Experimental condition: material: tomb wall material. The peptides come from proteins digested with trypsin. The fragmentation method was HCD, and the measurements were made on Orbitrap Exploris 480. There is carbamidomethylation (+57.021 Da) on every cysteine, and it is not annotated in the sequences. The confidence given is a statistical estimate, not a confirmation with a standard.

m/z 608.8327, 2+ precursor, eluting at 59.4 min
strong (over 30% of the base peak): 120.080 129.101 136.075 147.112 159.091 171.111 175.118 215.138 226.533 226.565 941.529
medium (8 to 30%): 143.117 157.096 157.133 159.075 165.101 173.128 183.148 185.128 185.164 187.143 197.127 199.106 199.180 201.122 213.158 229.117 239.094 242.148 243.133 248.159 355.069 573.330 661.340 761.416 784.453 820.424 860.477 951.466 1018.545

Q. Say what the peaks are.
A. 129.101: y1-H2O, 147.112: y1, 159.091: imm. W, 171.111: a2, 199.106: b2, 248.159: y2, 761.416: y6, 860.477: y7, 1018.545: y9

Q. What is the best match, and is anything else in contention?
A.
1. TPSAVWIVDTK | 98%

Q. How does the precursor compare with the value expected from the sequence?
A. The error is +0.7 ppm relative to the theoretical m/z of 608.8322.

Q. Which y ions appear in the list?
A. y1, y2, y6, y7 and y9.